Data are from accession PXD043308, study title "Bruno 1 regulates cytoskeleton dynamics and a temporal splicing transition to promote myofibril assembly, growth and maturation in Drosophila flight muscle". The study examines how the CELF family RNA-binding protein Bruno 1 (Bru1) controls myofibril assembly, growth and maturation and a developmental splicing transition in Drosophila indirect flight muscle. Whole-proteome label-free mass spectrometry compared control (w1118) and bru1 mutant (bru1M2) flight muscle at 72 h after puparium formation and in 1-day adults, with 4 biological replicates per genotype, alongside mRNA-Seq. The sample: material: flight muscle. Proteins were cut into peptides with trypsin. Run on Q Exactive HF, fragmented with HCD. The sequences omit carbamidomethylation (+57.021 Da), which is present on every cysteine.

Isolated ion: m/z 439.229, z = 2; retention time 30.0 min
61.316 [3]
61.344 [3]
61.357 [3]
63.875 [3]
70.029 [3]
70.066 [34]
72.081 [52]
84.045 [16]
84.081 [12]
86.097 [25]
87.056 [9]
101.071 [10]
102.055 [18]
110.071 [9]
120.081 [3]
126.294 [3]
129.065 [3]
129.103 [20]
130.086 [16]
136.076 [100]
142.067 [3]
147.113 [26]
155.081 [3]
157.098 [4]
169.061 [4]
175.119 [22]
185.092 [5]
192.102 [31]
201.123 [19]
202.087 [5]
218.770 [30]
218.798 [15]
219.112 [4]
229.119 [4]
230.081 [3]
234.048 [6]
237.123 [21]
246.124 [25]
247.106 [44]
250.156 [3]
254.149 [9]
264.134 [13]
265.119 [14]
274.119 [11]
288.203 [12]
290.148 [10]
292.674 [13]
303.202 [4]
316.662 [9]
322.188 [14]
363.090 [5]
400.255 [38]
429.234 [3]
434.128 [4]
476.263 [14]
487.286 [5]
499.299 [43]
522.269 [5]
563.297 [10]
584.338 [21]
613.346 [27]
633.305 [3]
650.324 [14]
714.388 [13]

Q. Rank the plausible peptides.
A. YTNPNLR
ID confidence: 0.99

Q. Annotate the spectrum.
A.
175.119,y(1)
288.203,y(2)
499.299,y(4)
250.156,y(4)^2+
613.346,y(5)
714.388,y(6)
265.119,b(2)
247.106,b(2)-H2O
237.123,a(2)
70.066,immonium P
86.097,immonium L/I
87.056,immonium N
136.076,immonium Y
Probable co-eluting peptide: QYPSPGVK (2+, m/z 438.23): y(1) 147.113, y(3) 303.202, y(4) 400.255, y(5) 487.286, y(6) 584.338